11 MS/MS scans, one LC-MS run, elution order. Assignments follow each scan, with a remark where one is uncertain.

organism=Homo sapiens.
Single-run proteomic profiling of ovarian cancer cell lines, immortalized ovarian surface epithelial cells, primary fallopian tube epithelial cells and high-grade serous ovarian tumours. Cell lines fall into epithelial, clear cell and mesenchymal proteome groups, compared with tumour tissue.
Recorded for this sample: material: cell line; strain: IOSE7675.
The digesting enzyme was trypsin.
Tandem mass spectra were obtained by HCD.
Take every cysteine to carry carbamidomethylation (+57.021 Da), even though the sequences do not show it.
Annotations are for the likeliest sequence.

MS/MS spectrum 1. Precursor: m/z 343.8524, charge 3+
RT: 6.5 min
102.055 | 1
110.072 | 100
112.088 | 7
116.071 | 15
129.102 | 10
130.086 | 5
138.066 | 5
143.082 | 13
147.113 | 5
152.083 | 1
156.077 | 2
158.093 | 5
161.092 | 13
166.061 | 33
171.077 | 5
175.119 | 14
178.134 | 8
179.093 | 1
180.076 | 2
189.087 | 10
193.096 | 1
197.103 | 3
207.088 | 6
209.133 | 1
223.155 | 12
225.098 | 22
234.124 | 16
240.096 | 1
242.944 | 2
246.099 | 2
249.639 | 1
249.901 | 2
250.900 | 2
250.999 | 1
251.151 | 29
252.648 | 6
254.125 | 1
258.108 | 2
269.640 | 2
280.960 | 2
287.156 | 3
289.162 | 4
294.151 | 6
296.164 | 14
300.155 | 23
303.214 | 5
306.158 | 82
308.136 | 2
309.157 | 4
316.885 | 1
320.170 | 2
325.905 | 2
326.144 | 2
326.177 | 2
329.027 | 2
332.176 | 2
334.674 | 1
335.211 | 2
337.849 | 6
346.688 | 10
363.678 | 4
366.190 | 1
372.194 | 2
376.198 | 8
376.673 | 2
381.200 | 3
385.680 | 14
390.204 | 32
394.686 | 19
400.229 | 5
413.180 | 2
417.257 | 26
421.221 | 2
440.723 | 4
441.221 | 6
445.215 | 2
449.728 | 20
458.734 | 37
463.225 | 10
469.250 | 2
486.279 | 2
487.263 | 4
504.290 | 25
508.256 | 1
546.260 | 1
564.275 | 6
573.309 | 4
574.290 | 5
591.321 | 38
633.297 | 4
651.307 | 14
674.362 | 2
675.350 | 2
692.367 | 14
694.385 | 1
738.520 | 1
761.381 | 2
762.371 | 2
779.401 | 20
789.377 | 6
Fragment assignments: immonium H = 110.072, y8^3 = 306.158, y5 = 591.321, y8^2 = 458.734, y7^2 = 390.204, b2 = 251.151, y3 = 417.257, y4 = 504.290, int(HS) = 225.098, y8-18^2 = 449.728, y7 = 779.401, y6 = 692.367, y5^2 = 296.164, int(ST-28) = 161.092, a2 = 223.155, y1-18 = 129.102, int(ST) = 189.087, y6^2 = 346.688, immonium R-17 = 112.088, int(HS-18) = 207.088, y4^2 = 252.648, parent-18^3 = 337.849, y1-17 = 130.086, y3-17 = 400.229, y5-17 = 574.290, y2 = 303.214, int(ST-18) = 171.077, y1 = 147.113, y5-18 = 573.309, y4-17 = 487.263, y7-18^2 = 381.200, int(HS-28) = 197.103, y5-18^2 = 287.156, y4-18 = 486.279, y6-18 = 674.362, int(HST-18) = 308.136, b4-18 = 421.221, int(HSTS) = 413.180, int(SSNR) = 445.215, b3-18 = 320.170, int(HST) = 326.144, y7-17 = 762.371, b5-18 = 508.256, y3^2 = 209.133
Peptide: IHSTSSNRK, confident
Precursor mass error: -0.9 ppm | Intensity explained: 67%

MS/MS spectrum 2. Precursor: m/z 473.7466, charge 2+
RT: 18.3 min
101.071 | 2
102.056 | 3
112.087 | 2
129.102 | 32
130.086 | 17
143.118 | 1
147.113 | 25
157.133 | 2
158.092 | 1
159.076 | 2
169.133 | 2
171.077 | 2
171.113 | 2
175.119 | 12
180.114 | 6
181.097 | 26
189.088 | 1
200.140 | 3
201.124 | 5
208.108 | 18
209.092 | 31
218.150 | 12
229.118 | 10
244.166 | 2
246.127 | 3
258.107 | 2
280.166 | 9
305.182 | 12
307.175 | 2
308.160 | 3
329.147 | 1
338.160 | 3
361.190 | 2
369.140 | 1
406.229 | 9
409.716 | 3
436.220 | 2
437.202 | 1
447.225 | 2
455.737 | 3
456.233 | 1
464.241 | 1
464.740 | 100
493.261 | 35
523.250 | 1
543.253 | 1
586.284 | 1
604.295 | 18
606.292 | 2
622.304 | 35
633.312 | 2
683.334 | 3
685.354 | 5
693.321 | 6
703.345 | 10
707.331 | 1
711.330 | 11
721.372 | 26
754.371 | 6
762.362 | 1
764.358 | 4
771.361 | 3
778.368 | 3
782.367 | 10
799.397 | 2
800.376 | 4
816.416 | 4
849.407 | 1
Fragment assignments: parent-18^2 = 464.740, y6 = 622.304, y5 = 493.261, y1-18 = 129.102, b2-17 = 209.092, y7 = 721.372, y1 = 147.113, b2-18 = 208.108, y6-18 = 604.295, y1-17 = 130.086, y2 = 218.150, y3 = 305.182, b7-18 = 711.330, int(VE) = 229.118, b8-18 = 782.367, y4 = 406.229, y2-17 = 201.124, b8 = 800.376, immonium E = 102.056, y2-18 = 200.140, y8^2 = 409.716, b3-17 = 308.160, b4-18 = 436.220, int(ST-18) = 171.077, y7^2 = 361.190, a1 = 101.071, int(SA) = 159.076, b3-18 = 307.175, int(ST) = 189.088, b4-17 = 437.202, b5-18 = 523.250
Peptide: QPVESTSAK, confident
Precursor mass error: +2.0 ppm | Intensity explained: 76%

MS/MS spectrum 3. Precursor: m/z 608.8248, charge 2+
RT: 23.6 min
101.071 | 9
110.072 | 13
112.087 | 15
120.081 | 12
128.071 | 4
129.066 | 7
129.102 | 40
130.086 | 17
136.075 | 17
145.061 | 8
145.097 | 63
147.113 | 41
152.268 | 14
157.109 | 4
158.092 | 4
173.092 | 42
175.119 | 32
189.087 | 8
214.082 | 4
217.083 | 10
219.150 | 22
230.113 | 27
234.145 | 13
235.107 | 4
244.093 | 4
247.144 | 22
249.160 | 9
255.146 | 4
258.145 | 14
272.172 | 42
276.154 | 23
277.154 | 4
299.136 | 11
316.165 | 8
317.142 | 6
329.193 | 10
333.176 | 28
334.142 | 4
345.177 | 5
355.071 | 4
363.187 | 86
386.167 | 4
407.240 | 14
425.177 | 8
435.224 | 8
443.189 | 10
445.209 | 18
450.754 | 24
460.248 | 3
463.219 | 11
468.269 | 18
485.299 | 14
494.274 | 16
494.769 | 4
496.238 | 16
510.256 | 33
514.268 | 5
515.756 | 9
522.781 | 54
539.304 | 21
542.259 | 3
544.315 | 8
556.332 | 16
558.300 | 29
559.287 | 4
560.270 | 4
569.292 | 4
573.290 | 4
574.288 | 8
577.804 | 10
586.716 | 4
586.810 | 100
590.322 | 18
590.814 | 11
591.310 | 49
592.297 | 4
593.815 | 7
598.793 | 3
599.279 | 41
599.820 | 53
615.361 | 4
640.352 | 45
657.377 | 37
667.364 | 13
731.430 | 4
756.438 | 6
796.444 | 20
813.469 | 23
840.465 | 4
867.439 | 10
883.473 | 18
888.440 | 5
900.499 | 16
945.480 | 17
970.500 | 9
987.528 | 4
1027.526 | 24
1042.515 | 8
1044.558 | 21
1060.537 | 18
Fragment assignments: a2 = 145.097, y11^2 = 522.781, parent-18^2 = 599.820, y6-17 = 640.352, y2 = 272.172, b2 = 173.092, y6 = 657.377, y1 = 175.119, y12^2 = 558.300, b3 = 230.113, y9^2 = 450.754, y11-17 = 1027.526, y8 = 813.469, y11 = 1044.558, y5-17 = 539.304, y8-17 = 796.444, y4-17 = 468.269, y9-17 = 883.473, b11 = 945.480, y10^2 = 494.274, y5 = 556.332, y9 = 900.499, immonium R-17 = 112.087, y4 = 485.299, y8^2 = 407.240, int(GVT) = 258.145, b4-18 = 299.136, b6-18 = 443.189, y6^2 = 329.193, y10-17 = 970.500, int(AG-28) = 101.071, b12 = 1042.515, int(GS) = 145.061, int(AG) = 129.066, b4 = 317.142, y7 = 756.438, y11-17^2 = 514.268, int(SGVT) = 345.177, y1-18 = 157.109, y10 = 987.528, y1-17 = 158.092, b5-18 = 386.167, b7 = 560.270, y2-17 = 255.146, b7-18 = 542.259
Peptide: TAGSSGVTAGRPR, confident
Precursor mass error: +2.5 ppm | Intensity explained: 50%

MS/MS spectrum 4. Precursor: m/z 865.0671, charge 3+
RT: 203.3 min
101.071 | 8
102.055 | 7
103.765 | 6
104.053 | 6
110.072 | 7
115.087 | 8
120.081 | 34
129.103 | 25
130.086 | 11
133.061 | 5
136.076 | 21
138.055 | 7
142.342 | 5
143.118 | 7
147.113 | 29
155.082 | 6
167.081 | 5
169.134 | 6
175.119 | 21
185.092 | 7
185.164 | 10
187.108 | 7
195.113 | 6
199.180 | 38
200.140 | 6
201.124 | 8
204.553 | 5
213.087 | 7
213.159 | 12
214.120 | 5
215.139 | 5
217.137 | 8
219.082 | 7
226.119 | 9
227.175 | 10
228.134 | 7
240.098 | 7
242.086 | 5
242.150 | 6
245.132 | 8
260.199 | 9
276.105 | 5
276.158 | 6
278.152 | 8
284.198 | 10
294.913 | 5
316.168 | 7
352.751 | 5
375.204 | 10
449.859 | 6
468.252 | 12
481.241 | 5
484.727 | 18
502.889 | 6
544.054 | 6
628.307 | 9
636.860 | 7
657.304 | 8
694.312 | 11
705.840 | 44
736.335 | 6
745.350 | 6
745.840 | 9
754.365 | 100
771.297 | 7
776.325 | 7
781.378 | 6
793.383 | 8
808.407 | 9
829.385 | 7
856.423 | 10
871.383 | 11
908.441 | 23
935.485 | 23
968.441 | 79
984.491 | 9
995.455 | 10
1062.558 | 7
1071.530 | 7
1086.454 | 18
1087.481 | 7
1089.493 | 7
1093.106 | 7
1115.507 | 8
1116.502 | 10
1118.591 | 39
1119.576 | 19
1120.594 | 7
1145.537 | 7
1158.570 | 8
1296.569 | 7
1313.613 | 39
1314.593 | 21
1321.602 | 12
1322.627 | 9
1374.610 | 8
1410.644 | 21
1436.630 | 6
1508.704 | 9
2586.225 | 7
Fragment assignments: y13^2 = 754.365, y8 = 968.441, y12^2 = 705.840, y11 = 1313.613, immonium F = 120.081, b10-18 = 908.441, y12 = 1410.644, y1 = 175.119, y8^2 = 484.727, b11 = 1086.454, y7 = 871.383, y9 13C = 1116.502, int(PQ) = 226.119, b6 = 628.307, y13-17^2 = 745.840, b2 = 245.132, immonium Q = 101.071, y11^2 = 657.304, a2 = 217.137, y9 = 1115.507, b3 = 316.168, b9 = 829.385, y11-17 = 1296.569, int(GP) = 155.082, int(PP) = 195.113, immonium M = 104.053, y13-18^2 = 745.350
Peptide: LMAPQSSGGPCPPPTFPGCQGFFR, probable
Precursor mass error: +3.2 ppm | Intensity explained: 43%

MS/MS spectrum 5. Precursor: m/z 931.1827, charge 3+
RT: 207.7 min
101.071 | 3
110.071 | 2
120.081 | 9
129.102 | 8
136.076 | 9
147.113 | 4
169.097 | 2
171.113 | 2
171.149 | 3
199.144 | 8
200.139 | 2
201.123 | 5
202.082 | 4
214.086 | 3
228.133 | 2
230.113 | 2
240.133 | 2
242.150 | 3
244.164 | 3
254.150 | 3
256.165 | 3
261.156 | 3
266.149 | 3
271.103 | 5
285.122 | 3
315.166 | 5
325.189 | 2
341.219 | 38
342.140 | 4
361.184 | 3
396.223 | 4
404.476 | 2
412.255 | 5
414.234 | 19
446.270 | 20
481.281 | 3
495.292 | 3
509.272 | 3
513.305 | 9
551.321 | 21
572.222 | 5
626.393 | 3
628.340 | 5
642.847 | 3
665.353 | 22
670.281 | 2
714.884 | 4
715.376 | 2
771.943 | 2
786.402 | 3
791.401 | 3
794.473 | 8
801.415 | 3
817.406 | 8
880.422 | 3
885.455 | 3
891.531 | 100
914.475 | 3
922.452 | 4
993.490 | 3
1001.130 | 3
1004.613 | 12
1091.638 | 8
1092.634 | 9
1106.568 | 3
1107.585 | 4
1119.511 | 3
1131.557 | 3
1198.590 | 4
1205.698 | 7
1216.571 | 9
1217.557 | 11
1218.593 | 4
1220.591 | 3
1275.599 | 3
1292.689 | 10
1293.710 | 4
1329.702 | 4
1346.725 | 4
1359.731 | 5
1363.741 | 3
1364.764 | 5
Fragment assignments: y9 = 891.531, y3 = 341.219, int(PPATIA) = 551.321, y9^2 = 446.270, b5 = 414.234, y10 = 1004.613, b6 = 513.305, y11 13C = 1092.634, b2 = 199.144, y11 = 1091.638, y8 = 794.473, y1-18 = 129.102, y12 = 1205.698, int(SNI) = 315.166, y4 = 412.255, int(SI) = 201.123, int(SN) = 202.082, y1 = 147.113, b15 = 1329.702, b5-18 = 396.223, y29^2 = 1346.725, b14-18 = 1198.590, a2 = 171.149, int(PPA) = 266.149, y14 = 1363.741, b10 = 801.415, b6-18 = 495.292, y6 = 626.393, b3 = 256.165, y2 = 244.164, y3^2 = 171.113, int(NI-28) = 200.139, int(PA) = 169.097, b4-18 = 325.189, int(NI) = 228.133
Peptide: VVGSAVGSGSITSNIVASNSLPPATIAPPK, confident
Precursor mass error: +4.8 ppm | Intensity explained: 62%

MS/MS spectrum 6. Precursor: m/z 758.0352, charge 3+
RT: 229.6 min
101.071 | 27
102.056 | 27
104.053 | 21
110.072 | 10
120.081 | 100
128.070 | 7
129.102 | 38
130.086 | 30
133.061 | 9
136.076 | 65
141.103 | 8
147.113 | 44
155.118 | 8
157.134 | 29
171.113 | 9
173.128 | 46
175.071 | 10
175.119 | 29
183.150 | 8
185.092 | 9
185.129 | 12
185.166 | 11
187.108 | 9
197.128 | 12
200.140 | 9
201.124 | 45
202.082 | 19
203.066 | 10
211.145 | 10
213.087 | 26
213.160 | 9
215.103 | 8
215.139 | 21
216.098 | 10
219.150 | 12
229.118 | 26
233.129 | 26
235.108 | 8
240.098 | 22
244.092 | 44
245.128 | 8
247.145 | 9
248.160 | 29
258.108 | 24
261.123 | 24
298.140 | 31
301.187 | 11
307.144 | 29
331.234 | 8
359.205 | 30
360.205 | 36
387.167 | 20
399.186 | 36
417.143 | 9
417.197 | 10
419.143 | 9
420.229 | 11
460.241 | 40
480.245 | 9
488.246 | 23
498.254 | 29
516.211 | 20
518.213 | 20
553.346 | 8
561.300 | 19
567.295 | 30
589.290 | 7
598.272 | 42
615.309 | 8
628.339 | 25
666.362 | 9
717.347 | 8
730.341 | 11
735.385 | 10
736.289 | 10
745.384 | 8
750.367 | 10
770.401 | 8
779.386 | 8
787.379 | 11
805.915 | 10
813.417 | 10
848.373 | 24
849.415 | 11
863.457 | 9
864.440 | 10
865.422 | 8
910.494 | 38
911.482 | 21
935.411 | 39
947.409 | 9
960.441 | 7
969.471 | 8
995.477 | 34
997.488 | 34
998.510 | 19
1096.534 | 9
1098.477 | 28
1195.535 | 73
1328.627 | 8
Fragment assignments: immonium F = 120.081, y10 = 1195.535, immonium Y = 136.076, y1 = 147.113, y10^2 = 598.272, y4 = 460.241, y8 = 935.411, y1-18 = 129.102, b4-18 = 399.186, b3-18 = 298.140, y1-17 = 130.086, b5-18 = 498.254, y2 = 248.160, y9 = 1098.477, immonium E = 102.056, immonium Q = 101.071, y7 = 848.373, int(NLPY) = 488.246, immonium M = 104.053, b2 = 203.066, b4 = 417.197, a2 = 175.071, y17-18^2 = 969.471, y6 = 717.347, y5 = 589.290
Peptide: DSITVFVSNLPYSMQEPDTK via the M+1 peak, probable
Intensity explained: 40%

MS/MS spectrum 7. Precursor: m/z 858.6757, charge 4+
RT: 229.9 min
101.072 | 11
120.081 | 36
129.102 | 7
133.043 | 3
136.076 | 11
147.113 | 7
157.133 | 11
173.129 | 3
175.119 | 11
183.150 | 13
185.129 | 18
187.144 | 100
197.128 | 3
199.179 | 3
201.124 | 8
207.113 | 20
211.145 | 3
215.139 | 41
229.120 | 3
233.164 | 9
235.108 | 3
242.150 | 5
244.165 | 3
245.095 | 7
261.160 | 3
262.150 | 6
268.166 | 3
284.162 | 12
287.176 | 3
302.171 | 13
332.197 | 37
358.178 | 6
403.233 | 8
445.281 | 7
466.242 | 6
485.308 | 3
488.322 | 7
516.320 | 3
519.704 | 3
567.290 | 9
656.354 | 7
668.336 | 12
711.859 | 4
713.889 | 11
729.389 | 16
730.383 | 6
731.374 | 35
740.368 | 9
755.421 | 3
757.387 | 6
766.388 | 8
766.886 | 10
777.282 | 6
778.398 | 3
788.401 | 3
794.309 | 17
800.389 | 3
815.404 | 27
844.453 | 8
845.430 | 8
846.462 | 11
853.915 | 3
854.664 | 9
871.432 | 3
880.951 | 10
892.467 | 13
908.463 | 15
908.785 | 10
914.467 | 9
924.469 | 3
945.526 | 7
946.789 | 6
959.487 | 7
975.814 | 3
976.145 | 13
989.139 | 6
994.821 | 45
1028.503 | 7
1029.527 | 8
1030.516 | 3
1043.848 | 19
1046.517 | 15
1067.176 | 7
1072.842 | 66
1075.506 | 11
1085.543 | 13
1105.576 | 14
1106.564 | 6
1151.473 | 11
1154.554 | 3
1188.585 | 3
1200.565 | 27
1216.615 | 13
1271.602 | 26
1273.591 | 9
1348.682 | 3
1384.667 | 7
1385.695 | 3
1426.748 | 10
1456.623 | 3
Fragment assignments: a2 = 187.144, y29^3 = 1072.842, y27^3 = 994.821, b2 = 215.139, immonium F = 120.081, y13-18^2 = 731.374, int(SF-28) = 207.113, y28^3 = 1043.848, y6 = 729.389, y24^3 = 908.463, b3 = 302.171, y26^3 13C = 976.145, int(PI-28) = 183.150, b3-18 = 284.162, y1 = 175.119, immonium Q = 101.072, immonium Y = 136.076, y9 = 1075.506, y16^2 = 880.951, y13^2 = 740.368, int(LS) = 201.124, y15^2 = 845.430, y25^3 = 946.789, int(HLQS) = 466.242, int(LQ) = 242.150, y12^2 = 711.859, y10 = 1188.585, y14-17^2 = 788.401, int(SF) = 235.108, int(PIG) = 268.166, parent-18^4 = 853.915, int(PI) = 211.145, y21^3 = 778.398, int(LS-28) = 173.129, y26^3 = 975.814, b2-18 = 197.128
Peptide: TLSFGSDLNYATREDAPIGPHLQSMPSEQIR via the M+1 peak, probable
Intensity explained: 51%

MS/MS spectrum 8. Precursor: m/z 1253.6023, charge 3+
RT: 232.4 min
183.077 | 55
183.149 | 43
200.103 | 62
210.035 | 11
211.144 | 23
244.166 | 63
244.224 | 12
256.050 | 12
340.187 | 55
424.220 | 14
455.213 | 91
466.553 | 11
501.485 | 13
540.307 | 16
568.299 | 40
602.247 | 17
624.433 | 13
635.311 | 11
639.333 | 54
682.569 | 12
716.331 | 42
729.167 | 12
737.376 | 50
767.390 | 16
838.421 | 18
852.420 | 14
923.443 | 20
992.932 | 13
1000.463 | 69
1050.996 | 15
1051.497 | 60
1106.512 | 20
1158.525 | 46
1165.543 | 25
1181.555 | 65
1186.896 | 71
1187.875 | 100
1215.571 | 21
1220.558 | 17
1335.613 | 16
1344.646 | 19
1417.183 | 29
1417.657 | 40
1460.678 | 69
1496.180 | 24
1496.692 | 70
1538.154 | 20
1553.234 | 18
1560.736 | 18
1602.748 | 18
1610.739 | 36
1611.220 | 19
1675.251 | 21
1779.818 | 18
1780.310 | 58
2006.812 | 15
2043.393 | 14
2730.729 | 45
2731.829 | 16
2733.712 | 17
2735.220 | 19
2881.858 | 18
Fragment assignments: int(PLED) = 455.213, y29^2 = 1496.692, y15-18 = 1460.678, y20^2 = 1000.463, y2 = 244.166, b2 = 200.103, y11 = 1051.497, y34^2 = 1780.310, b2-17 = 183.077, int(PLE) = 340.187, int(PLEDLA) = 639.333, y7 = 737.376, int(PL-28) = 183.149, int(PLEDL) = 568.299, y27^2 = 1417.657, y31^2 = 1610.739, y12 = 1165.543, int(PL) = 211.144, y32^2 = 1675.251, y24^2 = 1215.571, y9 = 923.443, y22-18^2 = 1106.512, y30^2 = 1553.234, b8 = 838.421, b7 = 767.390, y26-17^2 = 1335.613, y21^2 = 1050.996, y8 = 852.420
Peptide: AQPLEDLASFQELSQ[Deamidated]TPGHTEELANGAADSFTSAPK, unlikely or AQPLEDLASFQELSQTPGHTEELANGAADSFTSAPK via the M+1 peak, unlikely or AQPLEDLASFQ[Deamidated]ELSQTPGHTEELANGAADSFTSAPK, unlikely

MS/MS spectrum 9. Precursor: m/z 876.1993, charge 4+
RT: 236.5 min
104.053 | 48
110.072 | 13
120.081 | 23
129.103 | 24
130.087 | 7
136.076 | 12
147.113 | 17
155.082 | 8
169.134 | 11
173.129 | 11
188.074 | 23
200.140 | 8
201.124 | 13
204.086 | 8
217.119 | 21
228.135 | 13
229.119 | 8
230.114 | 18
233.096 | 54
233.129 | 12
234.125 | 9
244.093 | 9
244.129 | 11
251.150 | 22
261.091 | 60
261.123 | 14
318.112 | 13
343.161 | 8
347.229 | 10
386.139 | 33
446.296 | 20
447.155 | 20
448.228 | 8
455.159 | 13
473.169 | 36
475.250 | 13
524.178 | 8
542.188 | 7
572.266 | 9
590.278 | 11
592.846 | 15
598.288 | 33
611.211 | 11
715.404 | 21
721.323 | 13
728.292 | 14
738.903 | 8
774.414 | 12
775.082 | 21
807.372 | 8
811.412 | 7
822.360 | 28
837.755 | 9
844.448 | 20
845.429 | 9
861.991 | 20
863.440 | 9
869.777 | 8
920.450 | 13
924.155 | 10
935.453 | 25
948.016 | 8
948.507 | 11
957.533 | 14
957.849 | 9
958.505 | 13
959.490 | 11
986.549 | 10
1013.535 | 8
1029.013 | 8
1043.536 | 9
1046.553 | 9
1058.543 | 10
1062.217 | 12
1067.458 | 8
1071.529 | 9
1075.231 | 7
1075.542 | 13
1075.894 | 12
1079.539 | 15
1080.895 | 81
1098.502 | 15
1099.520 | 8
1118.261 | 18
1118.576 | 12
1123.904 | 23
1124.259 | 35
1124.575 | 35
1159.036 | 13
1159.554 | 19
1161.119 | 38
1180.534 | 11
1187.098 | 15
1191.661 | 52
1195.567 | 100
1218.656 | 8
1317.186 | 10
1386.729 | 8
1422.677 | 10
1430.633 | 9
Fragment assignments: y32^3 = 1080.895, b2 = 261.091, a2 = 233.096, immonium M = 104.053, y22^2 = 1161.119, y1-18 = 129.103, y33^3 = 1123.904, y7 = 715.404, y8 = 844.448, y4 = 446.296, y16^2 = 861.991, y1 = 147.113, y11^2 = 592.846, y9 = 957.533, b3 = 318.112, b23^2 = 1159.036, immonium H = 110.072, y22^3 = 774.414, b12 = 1180.534, y25^2 = 1317.186, y26^3 = 924.155, y3 = 347.229, int(EGG) = 244.093, b11 = 1067.458, y18^2 = 948.016, y1-17 = 130.087
Peptide: MEGGGAEVHAQLPSLEGDLRGPDVKLEGPDVSLK via the M+1 peak, probable
Intensity explained: 34%

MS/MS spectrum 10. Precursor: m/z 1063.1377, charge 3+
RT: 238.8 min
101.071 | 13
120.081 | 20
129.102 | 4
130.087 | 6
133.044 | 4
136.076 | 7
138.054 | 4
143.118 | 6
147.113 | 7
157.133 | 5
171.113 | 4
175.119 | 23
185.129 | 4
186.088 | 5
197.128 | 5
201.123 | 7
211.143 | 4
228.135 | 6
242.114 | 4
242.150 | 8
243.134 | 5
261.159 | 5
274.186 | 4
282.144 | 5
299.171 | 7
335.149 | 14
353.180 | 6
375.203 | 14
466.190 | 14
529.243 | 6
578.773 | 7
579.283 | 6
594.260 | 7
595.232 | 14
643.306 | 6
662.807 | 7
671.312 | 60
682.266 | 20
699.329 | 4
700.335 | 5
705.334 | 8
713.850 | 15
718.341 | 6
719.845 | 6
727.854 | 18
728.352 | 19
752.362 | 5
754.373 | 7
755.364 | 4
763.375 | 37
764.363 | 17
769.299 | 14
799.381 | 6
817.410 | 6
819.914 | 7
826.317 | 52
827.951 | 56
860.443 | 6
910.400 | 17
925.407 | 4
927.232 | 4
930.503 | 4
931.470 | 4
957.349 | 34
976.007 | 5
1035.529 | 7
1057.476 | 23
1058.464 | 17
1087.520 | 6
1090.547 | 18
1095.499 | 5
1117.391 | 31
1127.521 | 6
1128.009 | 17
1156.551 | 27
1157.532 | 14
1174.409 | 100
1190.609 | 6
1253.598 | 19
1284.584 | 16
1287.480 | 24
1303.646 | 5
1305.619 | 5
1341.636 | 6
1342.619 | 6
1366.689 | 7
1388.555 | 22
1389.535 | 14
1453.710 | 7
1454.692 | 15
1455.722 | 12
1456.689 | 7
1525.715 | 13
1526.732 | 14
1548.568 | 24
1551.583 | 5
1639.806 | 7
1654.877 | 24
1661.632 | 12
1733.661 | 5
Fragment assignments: y10 = 1174.409, b12^2 = 671.312, y7 = 826.317, b14^2 = 763.375, y8 = 957.349, y9 = 1117.391, b10 = 1156.551, y11 = 1287.480, y13 = 1548.568, y1 = 175.119, b9 = 1057.476, y12 = 1388.555, y5 = 682.266, immonium F = 120.081, b13^2 13C = 728.352, b13^2 = 727.854, b8 = 910.400, b11 = 1284.584, b13 = 1454.692, y2 = 335.149, y3 = 466.190, y6 = 769.299, y4 = 595.232, int(QFV) = 375.203, immonium Q = 101.071, b14 = 1525.715, y14 = 1661.632, int(GLA) = 242.150, b5 = 594.260, b12-17^2 = 662.807, int(QGL) = 299.171, b10^2 = 578.773, b14-18^2 = 754.373, b15^2 = 819.914, b9^2 = 529.243, int(LN) = 228.135, b12 = 1341.636, int(GL-28) = 143.118, int(QG) = 186.088, int(LA-28) = 157.133, immonium C(cam) = 133.044, int(LA) = 185.129, int(GL) = 171.113
Peptide: NDLNHSTQFVQGLALCTLGCMGSSEMCR via the M+1 peak, probable
Intensity explained: 62%

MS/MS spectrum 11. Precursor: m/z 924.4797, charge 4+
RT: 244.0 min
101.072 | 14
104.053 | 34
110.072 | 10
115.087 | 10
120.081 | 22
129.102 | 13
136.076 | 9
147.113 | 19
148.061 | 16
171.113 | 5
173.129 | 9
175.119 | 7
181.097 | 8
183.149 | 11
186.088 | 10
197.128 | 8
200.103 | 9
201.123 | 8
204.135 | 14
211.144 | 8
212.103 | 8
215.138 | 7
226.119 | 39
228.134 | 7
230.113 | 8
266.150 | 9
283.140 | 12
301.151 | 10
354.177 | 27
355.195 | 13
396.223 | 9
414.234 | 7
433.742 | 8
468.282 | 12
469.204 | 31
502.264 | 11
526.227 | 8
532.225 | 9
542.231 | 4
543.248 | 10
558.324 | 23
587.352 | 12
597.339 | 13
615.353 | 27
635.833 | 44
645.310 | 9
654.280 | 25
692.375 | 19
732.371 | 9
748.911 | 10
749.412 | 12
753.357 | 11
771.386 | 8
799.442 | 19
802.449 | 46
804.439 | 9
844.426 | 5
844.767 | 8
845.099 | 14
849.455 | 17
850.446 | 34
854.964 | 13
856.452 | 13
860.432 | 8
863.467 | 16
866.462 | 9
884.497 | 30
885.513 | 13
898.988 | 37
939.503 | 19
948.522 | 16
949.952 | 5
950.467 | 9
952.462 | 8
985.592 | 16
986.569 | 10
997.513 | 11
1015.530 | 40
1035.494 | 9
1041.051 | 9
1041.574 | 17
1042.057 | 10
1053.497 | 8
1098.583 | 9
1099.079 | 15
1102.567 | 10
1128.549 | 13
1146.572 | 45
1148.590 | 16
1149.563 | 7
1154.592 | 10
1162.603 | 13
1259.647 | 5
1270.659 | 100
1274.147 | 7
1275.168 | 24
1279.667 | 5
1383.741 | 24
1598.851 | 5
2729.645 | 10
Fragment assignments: y12 = 1270.659, y8 = 802.449, b11 = 1146.572, y12^2 = 635.833, b10 = 1015.530, int(PQ) = 226.119, y17^2 = 898.988, immonium M = 104.053, y24^3 = 850.446, int(PQQD) = 469.204, b9 = 884.497, b6 = 615.353, int(PQQ) = 354.177, int(PQQDGQ) = 654.280, y24^2 = 1275.168, y13 = 1383.741, y6 = 558.324, immonium F = 120.081, y9 = 939.503, y13^2 = 692.375, y15^2 = 799.442, y1 = 147.113, y16^2 = 863.467, y18^2 = 948.522, y21^2 13C = 1099.079, immonium Q = 101.072, y2 = 204.135, b6-18 = 597.339, y1-18 = 129.102, y16-17^2 = 854.964, y22^2 = 1162.603, b11-18 = 1128.549, int(PSVA) = 355.195, a6 = 587.352, b5 = 468.282, y14^2 13C = 749.412, int(AQT-18) = 283.140, b10-18 = 997.513, int(PSVAF) = 502.264, a2 = 183.149, int(AQT) = 301.151, y14^2 = 748.911, immonium H = 110.072, int(GQ) = 186.088, y10 = 1102.567, int(PTAMM) = 532.225, int(AQ) = 200.103, immonium Y = 136.076, y21^2 = 1098.583, int(QT-18) = 212.103, int(PQQDG) = 526.227, b2 = 211.144, int(QT) = 230.113, int(TI-18) = 197.128, int(QV) = 228.134, int(TI) = 215.138, int(AQTI) = 414.234, int(VA) = 171.113
Peptide: LPSVAFPTAMMPQQDGQVAQTILPAYHPFPASVGK, confident
Precursor mass error: +5.7 ppm | Intensity explained: 74%